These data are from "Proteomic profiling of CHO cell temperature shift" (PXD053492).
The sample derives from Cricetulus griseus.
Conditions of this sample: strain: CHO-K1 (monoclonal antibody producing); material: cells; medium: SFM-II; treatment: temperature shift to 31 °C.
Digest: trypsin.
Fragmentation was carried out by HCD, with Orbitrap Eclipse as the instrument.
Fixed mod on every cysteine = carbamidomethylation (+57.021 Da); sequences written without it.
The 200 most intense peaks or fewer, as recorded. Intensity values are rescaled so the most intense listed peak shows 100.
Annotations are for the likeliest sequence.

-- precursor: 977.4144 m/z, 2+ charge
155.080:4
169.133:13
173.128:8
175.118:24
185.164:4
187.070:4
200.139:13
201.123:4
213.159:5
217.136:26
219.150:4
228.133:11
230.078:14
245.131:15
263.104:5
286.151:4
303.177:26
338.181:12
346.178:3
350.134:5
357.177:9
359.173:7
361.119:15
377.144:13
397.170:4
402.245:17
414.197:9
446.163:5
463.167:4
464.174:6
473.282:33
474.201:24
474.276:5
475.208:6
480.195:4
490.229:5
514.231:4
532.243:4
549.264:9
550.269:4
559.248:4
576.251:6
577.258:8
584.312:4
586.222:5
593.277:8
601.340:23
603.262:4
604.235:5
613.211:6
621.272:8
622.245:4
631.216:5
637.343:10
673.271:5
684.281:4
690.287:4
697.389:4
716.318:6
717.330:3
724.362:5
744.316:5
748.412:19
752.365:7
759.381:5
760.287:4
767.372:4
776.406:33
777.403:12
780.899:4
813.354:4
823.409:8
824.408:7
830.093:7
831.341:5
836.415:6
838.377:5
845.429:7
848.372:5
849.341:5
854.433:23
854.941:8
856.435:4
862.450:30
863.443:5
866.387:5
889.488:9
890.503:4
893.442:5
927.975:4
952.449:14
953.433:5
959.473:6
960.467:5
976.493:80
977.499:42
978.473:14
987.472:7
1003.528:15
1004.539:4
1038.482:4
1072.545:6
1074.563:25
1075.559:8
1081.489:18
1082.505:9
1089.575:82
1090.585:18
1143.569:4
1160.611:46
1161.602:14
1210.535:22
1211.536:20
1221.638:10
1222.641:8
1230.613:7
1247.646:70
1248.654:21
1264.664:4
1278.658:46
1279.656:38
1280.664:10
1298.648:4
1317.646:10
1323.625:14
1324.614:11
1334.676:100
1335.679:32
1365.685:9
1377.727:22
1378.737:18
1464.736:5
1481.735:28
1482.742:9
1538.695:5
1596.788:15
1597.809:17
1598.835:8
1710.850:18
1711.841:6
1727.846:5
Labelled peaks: 175.12 -> y1; 338.18 -> y2; 532.24 -> y8-H2O++; 613.21 -> b6-H2O; 631.22 -> b6; 637.34 -> y4; 752.37 -> y5; 823.41 -> y6; 824.41 -> y6 13C; 952.45 -> y7; 1081.49 -> y8; 1210.54 -> y9; 1211.54 -> y9 13C; 1323.63 -> y10
Best match: AAEDDELEEEADWIYR
Reliability: 90%
Modifications: none | Mass error: -6.8 ppm | Bonds covered: 9 of 15 | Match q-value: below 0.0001 | Protein: Transcription elongation factor SPT6 (Supt6h, G3IGH6) | Location: 306-321 | Protein's organism: Cricetulus griseus | Order not fixed by the main ion series: A1-E6, W13-I14
Probably mixed in: LMNDFSSALNNFQAVQR, charge 2, m/z 977.97; its peaks: 245.13 -> b2; 303.18 -> y2; 359.17 -> b3; 402.25 -> y3; 473.28 -> y4; 474.20 -> b4; 601.34 -> y5; 621.27 -> b5; 748.41 -> y6; 862.45 -> y7; 976.49 -> y8; 1089.58 -> y9; 1160.61 -> y10; 1247.65 -> y11; 1334.68 -> y12; 1481.74 -> y13